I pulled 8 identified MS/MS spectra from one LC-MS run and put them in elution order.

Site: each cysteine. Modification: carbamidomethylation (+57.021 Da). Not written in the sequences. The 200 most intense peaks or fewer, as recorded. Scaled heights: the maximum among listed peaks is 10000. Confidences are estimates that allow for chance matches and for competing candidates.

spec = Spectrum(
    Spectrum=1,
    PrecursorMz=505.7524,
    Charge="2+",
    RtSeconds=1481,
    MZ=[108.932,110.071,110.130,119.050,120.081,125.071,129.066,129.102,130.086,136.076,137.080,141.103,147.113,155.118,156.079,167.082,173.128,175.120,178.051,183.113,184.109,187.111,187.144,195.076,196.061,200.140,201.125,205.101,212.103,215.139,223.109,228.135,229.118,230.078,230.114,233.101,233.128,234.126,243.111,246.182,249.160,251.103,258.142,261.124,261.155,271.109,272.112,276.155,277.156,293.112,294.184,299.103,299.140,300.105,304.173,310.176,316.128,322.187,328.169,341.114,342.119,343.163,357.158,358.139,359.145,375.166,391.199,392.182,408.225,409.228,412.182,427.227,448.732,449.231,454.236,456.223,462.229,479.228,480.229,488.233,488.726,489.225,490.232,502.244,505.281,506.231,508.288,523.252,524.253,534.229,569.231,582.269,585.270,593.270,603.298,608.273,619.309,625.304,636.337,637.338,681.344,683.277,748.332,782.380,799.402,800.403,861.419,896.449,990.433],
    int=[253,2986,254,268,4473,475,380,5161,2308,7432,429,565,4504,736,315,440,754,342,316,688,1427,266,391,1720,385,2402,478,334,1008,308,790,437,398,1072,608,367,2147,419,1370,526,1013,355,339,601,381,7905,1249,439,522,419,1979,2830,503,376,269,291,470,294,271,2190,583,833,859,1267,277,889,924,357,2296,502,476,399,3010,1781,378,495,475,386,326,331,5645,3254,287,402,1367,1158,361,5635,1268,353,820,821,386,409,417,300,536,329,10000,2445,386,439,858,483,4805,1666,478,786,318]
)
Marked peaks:
147.113  y1 +K
294.184  y2 +F
408.225  y3 +N
523.252  y4 +D
636.337  y5 +L
799.402  y6 +Y
896.449  y7 +P
448.732  y7^2
212.103  b2 +NP
375.166  b3 +Y
129.102  y1-H2O
130.086  y1-NH3
277.156  y2-NH3
391.199  y3-NH3
619.309  y5-NH3
782.380  y6-NH3
195.076  b2-NH3
357.158  b3-H2O
358.139  b3-NH3
585.270  b5-H2O
184.109  a2
201.125  int. LD-CO
229.118  int. LD
230.078  int. DN
233.128  int. PY-CO
261.124  int. PY
343.163  int. LDN
392.182  int. YLD
490.232  int. LDNF
120.081  imm(F)
136.076  imm(Y)
137.080  imm(Y) M+1
359.145  b3-NH3 M+1
409.228  y3 M+1
449.231  y7^2 M+1
524.253  y4 M+1
637.338  y5 M+1
800.403  y6 M+1
Likeliest peptide: NPYLDNFK [high]
Order taken from the database: none

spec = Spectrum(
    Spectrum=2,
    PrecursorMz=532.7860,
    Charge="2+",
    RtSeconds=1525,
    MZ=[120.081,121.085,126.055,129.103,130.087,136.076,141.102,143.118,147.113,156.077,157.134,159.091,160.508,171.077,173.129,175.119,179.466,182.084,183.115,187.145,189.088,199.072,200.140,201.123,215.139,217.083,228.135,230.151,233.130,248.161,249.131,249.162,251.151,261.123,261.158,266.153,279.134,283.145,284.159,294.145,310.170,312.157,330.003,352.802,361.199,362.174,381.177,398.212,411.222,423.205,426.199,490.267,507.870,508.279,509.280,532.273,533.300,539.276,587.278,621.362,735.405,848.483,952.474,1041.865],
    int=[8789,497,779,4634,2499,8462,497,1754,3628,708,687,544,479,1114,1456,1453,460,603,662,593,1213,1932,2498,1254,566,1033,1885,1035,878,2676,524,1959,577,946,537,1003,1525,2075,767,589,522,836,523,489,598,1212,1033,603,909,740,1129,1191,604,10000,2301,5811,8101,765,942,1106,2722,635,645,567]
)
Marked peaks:
147.113  y1 +K
248.161  y2 +T
411.222  y3 +Y
508.279  y4 +P
621.362  y5 +I
735.405  y6 +N
848.483  y7 +I
217.083  b2 +ES
129.103  y1-H2O
130.087  y1-NH3
230.151  y2-H2O
490.267  y4-H2O
199.072  b2-H2O
312.157  b3-H2O
426.199  b4-H2O
539.276  b5-H2O
189.088  a2
173.129  int. SI-CO
183.115  int. SI-H2O
200.140  int. IN-CO
201.123  int. SI
228.135  int. IN
233.130  int. PY-CO
261.123  int. PY
362.174  int. PYT
136.076  imm(Y)
509.280  y4 M+1
Likeliest peptide: ESINIPYTK [high]
Order taken from the database: E1-S2

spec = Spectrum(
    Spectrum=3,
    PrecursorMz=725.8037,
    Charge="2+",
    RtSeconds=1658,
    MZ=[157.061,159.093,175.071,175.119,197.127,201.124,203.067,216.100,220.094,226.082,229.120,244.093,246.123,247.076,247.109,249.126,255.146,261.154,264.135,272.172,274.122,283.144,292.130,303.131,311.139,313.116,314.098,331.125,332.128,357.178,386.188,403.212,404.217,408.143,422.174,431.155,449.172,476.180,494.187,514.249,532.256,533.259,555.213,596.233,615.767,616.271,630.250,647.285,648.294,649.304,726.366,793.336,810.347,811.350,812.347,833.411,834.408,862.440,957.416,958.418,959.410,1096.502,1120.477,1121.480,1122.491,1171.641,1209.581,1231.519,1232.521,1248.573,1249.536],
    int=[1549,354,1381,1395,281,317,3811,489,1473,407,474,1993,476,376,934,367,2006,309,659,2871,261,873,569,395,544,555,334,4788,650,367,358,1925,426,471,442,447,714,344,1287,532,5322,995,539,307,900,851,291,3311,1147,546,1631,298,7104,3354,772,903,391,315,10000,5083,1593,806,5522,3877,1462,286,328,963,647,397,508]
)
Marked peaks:
175.119  y1 +R
272.172  y2 +P
403.212  y3 +M
532.256  y4 +E
647.285  y5 +D
810.347  y6 +Y
957.416  y7 +F
1120.477  y8 +Y
203.067  b2 +SD
331.125  b3 +Q
494.187  b4 +Y
255.146  y2-NH3
386.188  y3-NH3
514.249  y4-H2O
630.250  y5-NH3
1231.519  y9-NH3
615.767  y9-H2O^2
313.116  b3-H2O
314.098  b3-NH3
476.180  b4-H2O
175.071  a2
303.131  a3
216.100  int. DQ-CO
244.093  int. DQ
264.135  int. QY-CO
283.144  int. YF-CO
292.130  int. QY
311.139  int. YF
408.143  int. YDE
555.213  int. FYDE
332.128  b3 M+1
404.217  y3 M+1
533.259  y4 M+1
616.271  y9-H2O^2 M+1
811.350  y6 M+1
812.347  y6 M+2
958.418  y7 M+1
1121.480  y8 M+1
1122.491  y8 M+2
1232.521  y9-NH3 M+1
Likeliest peptide: SDQYFYDEMPR [high]
Order taken from the database: S1-D2

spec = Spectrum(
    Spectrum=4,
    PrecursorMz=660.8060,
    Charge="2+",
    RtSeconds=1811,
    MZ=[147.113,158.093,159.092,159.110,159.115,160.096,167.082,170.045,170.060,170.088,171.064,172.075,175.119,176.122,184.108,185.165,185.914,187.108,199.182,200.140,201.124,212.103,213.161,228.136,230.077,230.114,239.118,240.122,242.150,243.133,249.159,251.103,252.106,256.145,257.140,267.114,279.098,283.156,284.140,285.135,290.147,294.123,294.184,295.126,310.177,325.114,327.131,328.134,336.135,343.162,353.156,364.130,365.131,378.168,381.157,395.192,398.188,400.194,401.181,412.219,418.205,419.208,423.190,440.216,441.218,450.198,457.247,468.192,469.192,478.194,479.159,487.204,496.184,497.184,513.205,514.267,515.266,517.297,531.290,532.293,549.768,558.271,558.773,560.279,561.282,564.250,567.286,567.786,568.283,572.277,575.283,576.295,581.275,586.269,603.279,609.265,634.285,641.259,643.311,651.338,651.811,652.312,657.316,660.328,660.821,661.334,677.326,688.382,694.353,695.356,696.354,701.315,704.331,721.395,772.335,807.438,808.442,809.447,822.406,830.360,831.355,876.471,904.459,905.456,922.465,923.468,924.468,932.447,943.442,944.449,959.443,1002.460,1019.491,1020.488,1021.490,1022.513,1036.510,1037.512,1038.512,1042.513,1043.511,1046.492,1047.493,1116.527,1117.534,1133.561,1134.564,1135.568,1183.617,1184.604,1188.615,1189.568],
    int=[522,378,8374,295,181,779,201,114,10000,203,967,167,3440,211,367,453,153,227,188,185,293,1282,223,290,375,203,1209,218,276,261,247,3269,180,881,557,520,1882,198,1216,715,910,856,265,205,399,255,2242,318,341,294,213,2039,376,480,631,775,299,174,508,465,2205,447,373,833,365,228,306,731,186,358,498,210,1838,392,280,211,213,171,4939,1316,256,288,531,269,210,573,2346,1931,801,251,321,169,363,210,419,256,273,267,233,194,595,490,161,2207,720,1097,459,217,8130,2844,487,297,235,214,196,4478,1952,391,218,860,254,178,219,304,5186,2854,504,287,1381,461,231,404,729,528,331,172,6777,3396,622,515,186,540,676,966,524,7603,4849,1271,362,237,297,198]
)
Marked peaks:
147.113  y1 +K
310.177  y2 +Y
457.247  y3 +F
572.277  y4 +D
701.315  y5 +E
830.360  y6 +E
943.442  y7 +I
1042.513  y8 +V
279.098  b2 +DY
378.168  b3 +V
440.216  y3-NH3
251.103  a2
252.106  a2 M+1
441.218  y3-NH3 M+1
944.449  y7 M+1
1043.511  y8 M+1
Likeliest peptide: DYVIEEDFYK [fairly high]
Order taken from the database: D1-Y2
Likely interfering peptide: WPNDLYLQDR/2 at m/z 660.32, with y1 175.119, b2 284.140, y2 290.147, y3 418.205, y4 531.290, y5 694.353, y6 807.438, y7 922.465, y8 1036.510, y9 1133.561

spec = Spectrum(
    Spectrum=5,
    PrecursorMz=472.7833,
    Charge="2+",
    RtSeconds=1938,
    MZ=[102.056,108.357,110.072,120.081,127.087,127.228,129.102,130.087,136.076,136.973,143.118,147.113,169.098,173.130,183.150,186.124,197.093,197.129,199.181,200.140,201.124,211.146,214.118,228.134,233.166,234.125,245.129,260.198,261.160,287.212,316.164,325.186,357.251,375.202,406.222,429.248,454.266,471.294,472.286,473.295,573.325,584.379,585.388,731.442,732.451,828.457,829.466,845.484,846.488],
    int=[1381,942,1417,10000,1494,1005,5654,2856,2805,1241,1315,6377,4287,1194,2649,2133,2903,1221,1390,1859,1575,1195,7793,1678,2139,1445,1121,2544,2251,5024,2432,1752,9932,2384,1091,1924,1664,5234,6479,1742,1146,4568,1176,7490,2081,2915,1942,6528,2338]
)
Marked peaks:
147.113  y1 +K
260.198  y2 +L
357.251  y3 +P
584.379  y5 +LN
731.442  y6 +F
845.484  y7 +N
214.118  b2 +VN
129.102  y1-H2O
130.087  y1-NH3
454.266  y4-NH3
828.457  y7-NH3
197.093  b2-NH3
186.124  a2
183.150  int. PL-CO
200.140  int. LN-CO
211.146  int. PL
228.134  int. LN
233.166  int. FL-CO
261.160  int. FL
325.186  int. LNP
375.202  int. NFL
120.081  imm(F)
585.388  y5 M+1
732.451  y6 M+1
829.466  y7-NH3 M+1
846.488  y7 M+1
Likeliest peptide: VNFLNPLK [high]
Order taken from the database: L4-N5

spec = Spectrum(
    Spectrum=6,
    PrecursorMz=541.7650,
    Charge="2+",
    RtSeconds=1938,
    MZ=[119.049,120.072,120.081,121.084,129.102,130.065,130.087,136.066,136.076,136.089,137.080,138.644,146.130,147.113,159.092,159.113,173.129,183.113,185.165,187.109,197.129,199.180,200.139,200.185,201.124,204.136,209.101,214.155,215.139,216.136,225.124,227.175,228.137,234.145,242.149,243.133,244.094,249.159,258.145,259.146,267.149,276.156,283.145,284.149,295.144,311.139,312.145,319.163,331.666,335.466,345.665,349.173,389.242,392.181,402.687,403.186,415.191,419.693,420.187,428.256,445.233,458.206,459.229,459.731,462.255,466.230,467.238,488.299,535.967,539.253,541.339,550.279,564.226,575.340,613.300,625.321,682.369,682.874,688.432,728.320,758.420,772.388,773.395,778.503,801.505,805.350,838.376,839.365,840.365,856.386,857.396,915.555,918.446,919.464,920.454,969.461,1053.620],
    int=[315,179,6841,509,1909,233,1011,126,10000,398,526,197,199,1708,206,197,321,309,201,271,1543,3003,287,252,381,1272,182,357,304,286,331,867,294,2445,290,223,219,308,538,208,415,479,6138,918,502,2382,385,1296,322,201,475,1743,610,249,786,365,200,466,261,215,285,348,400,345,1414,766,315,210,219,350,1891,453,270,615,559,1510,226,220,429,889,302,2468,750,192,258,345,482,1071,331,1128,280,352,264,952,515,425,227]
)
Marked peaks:
147.113  y1 +K
234.145  y2 +S
349.173  y3 +D
462.255  y4 +I
625.321  y5 +Y
772.388  y6 +F
919.464  y7 +F
311.139  b2 +YF
458.206  b3 +F
129.102  y1-H2O
130.087  y1-NH3
216.136  y2-H2O
445.233  y4-NH3
283.145  a2
267.149  int. FF-CO
295.144  int. FF
392.181  int. YID
539.253  int. FYID
120.081  imm(F)
136.076  imm(Y)
121.084  imm(F) M+1
137.080  imm(Y) M+1
284.149  a2 M+1
312.145  b2 M+1
773.395  y6 M+1
Likeliest peptide: YFFYIDSK [high]
Order taken from the database: none
Likely interfering peptide: QLEEAHNLISVLEK/3 at m/z 541.63, with b2 242.149, y2 276.156, y3 389.242, y5 575.340, y7 801.505, y8 915.555

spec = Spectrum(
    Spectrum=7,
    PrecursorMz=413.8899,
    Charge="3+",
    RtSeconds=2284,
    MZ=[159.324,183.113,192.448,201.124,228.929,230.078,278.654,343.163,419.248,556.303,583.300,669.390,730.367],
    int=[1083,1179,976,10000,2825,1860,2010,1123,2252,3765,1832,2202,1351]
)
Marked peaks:
419.248  y3 +LMR
556.303  y4 +H
278.654  y4^2
669.390  y5 +I
343.163  b3 +DLN
201.124  a2
230.078  int. ND
Likeliest peptide: DLNDLIHLMR [fairly high]
Order taken from the database: D1-N3, D4-L5, L8-R10

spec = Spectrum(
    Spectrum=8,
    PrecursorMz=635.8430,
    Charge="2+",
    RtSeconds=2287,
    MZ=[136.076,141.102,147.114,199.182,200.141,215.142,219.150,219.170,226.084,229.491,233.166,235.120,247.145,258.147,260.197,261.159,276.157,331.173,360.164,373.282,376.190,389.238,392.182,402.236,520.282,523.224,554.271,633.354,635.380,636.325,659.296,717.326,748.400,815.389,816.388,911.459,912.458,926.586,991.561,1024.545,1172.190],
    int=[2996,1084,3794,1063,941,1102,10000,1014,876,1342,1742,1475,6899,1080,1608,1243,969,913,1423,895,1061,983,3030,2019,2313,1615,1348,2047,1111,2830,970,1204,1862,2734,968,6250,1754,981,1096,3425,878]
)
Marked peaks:
147.114  y1 +K
276.157  y2 +E
389.238  y3 +I
520.282  y4 +M
748.400  y6 +DI
911.459  y7 +Y
1024.545  y8 +I
247.145  b2 +VF
258.147  y2-H2O
219.150  a2
233.166  int. FI-CO
261.159  int. FI
392.182  int. IYD
523.224  int. YDIM
136.076  imm(Y)
912.458  y7 M+1
Likeliest peptide: VFIYDIMIEK [high]
Order taken from the database: V1-F2, D5-I6

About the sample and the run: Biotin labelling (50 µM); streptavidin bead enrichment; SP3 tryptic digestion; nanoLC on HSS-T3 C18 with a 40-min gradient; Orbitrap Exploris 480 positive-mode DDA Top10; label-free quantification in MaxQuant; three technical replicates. Proteolysis: trypsin. For these spectra the fragmentation method was HCD.